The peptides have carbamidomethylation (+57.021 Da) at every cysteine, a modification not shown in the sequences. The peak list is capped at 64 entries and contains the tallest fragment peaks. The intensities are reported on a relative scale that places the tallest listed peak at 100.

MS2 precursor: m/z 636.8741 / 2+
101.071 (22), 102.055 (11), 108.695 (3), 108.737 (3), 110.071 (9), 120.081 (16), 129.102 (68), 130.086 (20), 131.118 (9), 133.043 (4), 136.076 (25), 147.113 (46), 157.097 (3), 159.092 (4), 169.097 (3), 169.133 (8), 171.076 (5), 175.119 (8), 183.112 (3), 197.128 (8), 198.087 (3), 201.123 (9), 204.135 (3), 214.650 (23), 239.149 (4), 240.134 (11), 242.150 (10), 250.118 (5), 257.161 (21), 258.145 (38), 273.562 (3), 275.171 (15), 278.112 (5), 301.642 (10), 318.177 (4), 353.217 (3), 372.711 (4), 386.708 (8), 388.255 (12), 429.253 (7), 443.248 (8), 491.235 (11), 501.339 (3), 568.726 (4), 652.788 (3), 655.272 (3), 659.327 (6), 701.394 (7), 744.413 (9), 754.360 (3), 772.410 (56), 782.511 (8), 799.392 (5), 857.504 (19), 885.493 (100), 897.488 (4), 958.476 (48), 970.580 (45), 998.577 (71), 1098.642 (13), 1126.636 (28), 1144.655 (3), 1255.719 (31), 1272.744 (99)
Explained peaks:
mz,ion
147.113,y(1)+ +K
275.171,y(2)+ +Q
388.255,y(3)+ +L
501.339,y(4)+ +I
782.511,y(7)+ +PAI
278.112,b(2)+ +YN
491.235,b(4)+ +GR
659.327,b(6)+ +PA
772.410,b(7)+ +I
386.708,b(7)++
885.493,b(8)+ +I
443.248,b(8)++
998.577,b(9)+ +L
1126.636,b(10)+ +Q
129.102,y(1)-H2O+
130.086,y(1)-NH3+
257.161,y(2)-H2O+
258.145,y(2)-NH3+
250.118,a(2)+
744.413,a(7)+
970.580,a(9)+
1098.642,a(10)+
1272.744,p+
169.097,PA internal
242.150,LQ internal
101.071,imm. Q
136.076,imm. Y
ID: YNGRPAIILQK
Est. probability: 99%
Calculated mass: 1271.7350 Da | Error: -1.1 ppm | Backbone bonds with an ion: 7 of 10 | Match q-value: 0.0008 | Observed mass: 1271.734 Da

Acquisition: Sample origin: Xenopus laevis. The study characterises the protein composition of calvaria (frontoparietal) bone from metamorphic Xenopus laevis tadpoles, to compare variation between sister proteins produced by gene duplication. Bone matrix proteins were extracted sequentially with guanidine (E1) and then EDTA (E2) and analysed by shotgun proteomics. The sample: material: calvaria bone (frontoparietal); time: stage NF60 (metamorphic tadpole). The proteins had been digested by trypsin. Mass spectrometer: Q Exactive HF-X. Where isotope peaks gave a fragment's charge, it was converted to its singly charged m/z.